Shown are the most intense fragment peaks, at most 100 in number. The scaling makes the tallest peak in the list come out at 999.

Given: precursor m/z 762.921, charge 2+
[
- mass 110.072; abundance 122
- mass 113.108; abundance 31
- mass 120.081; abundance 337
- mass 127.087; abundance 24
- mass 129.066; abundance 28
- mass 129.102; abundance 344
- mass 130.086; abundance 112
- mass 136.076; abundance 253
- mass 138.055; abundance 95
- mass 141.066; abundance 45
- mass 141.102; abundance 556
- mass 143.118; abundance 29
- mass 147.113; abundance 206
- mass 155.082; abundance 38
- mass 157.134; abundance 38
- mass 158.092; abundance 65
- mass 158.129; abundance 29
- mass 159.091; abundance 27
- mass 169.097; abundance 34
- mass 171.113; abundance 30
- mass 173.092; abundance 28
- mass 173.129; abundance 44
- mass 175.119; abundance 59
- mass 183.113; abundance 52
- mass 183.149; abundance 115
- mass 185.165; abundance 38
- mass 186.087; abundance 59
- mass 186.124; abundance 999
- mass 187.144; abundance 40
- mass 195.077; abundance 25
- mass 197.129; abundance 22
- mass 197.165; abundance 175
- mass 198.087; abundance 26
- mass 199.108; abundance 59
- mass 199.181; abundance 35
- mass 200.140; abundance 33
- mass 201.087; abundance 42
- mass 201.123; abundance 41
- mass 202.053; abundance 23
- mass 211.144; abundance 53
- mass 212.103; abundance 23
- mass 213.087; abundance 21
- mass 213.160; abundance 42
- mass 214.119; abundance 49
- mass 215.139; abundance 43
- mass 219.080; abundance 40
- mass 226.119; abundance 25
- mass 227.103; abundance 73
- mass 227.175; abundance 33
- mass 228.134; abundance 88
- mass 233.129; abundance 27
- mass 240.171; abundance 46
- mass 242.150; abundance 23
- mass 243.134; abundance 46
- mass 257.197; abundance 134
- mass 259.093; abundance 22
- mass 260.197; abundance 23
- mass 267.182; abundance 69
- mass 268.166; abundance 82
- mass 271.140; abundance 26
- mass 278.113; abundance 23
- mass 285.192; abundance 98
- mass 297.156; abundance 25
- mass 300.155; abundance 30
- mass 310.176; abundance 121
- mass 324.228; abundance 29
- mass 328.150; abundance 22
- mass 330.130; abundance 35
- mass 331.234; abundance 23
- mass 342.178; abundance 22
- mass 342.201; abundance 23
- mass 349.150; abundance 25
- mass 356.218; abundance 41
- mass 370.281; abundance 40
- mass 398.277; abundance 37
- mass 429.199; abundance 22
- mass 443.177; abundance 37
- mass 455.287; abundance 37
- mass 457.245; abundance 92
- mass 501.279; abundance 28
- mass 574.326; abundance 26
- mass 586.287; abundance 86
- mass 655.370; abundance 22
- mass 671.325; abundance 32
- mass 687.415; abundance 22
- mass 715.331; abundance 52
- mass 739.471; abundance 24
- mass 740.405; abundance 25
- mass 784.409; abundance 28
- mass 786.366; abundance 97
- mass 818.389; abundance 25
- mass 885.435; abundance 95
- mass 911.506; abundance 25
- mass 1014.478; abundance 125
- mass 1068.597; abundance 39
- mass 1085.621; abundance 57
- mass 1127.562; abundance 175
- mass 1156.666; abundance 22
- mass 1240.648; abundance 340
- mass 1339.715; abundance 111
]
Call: [+57.0215]-KVILEVAEEFYK
Probability: 50%
Alternatives: K[+57.0215]VILEVAEEFYK, 40%
The fragments leave the site open.
Protein: Pyruvate flavodoxin/ferredoxin oxidoreductase domain protein (Cthe_2392, A3DI15) | Residues: 234-245
Fragment annotation (best match): 147.113 = y1 | 310.176 = y2 | 457.245 = y3 | 586.287 = y4 | 715.331 = y5 | 786.366 = y6 | 885.435 = y7 | 1014.478 = y8 | 1127.562 = y9 | 1240.648 = y10 | 1339.715 = y11 | 186.124 = b1 | 285.192 = b2 | 398.277 = b3 | 739.471 = b6 | 1068.597 = b9 | 129.102 = y1-H2O | 130.086 = y1-NH3 | 267.182 = b2-H2O | 268.166 = b2-NH3 | 158.129 = a1 | 257.197 = a2 | 370.281 = a3 | 143.118 = int. VA-CO | 171.113 = int. VA | 173.092 = int. AE-CO | 185.165 = int. VI-CO | 199.181 = int. IL-CO | 201.087 = int. AE | 213.160 = int. VI | 215.139 = int. LE-CO | 227.175 = int. IL | 243.134 = int. LE | 259.093 = int. EE | 300.155 = int. EVA | 330.130 = int. AEE | 342.201 = int. LEV | 356.218 = int. ILE | 429.199 = int. EVAE | 455.287 = int. VILE | 120.081 = Imm-F | 136.076 = Imm-Y

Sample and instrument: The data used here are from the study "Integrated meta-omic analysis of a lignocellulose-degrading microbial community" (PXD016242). The sample: organism: SEM1b microbial consortium (Ruminiclostridium thermocellum, Coprothermobacter proteolyticus, Methanothermobacter thermautotrophicus and others); material: cells from culture; medium: spruce cellulose medium; time: 23 h. The digesting enzyme was trypsin. Measured on Q Exactive (HCD).